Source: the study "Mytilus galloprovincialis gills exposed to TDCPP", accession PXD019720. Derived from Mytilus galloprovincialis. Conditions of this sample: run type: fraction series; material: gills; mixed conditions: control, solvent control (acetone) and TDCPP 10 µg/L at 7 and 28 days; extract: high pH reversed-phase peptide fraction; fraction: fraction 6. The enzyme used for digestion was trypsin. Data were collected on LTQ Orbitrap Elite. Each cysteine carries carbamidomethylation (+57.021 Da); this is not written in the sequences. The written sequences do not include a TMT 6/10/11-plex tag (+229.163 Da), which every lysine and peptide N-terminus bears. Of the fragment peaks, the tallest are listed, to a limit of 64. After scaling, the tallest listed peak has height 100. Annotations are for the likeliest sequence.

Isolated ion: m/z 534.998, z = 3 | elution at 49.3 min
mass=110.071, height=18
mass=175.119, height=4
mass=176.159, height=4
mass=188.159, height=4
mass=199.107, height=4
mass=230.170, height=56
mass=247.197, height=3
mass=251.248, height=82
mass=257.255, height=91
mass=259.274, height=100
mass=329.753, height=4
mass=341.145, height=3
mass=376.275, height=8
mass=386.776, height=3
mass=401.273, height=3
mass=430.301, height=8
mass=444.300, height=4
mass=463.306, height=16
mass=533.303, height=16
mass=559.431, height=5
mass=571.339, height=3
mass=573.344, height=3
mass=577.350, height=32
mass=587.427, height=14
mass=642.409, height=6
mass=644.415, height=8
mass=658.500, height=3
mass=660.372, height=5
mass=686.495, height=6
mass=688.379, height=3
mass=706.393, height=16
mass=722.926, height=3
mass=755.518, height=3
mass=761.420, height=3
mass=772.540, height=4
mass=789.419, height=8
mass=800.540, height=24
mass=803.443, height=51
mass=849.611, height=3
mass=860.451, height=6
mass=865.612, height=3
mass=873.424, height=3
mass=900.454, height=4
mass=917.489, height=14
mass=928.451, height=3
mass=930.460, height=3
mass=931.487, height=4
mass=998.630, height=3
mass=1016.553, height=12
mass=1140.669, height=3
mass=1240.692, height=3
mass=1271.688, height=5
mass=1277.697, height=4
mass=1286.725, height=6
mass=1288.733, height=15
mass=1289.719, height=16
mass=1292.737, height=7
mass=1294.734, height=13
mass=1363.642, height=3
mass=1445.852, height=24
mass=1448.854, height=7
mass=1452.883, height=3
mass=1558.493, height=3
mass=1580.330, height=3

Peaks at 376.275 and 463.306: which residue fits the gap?
Gap of 87.031 observed, consistent with residue mass 87.032 for serine (S).

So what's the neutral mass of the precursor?
Subtract 1.00728 from the m/z and multiply the result by 3: 1601.972 Da.

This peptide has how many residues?
Residue count: 8.

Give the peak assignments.
whole tag at 230.17 | y5 at 803.44 | y3 at 577.35 | b3 at 800.54 | y2 at 463.31 | y4 at 706.39 | y6 at 917.49 | b1 at 587.43 | y7 at 1016.55 | y1 at 376.28 | b2 at 686.50 | a1 at 559.43 | a3 at 772.54 | y6-NH3 at 900.45 | y4-H2O at 688.38 | a2 at 658.50 | internal NPE at 341.15 | b6 at 1140.67

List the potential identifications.
KVNPENSK
Probability correct: 99%
Likely interfering peptide: TIESEAAHGTVTR, charge 3, m/z 534.29; its peaks: y1 at 175.12 | b2 at 444.30 | y5 at 533.30 | b3 at 573.34 | b4 at 660.37 | b5 at 789.42 | b6 at 860.45 | b7 at 931.49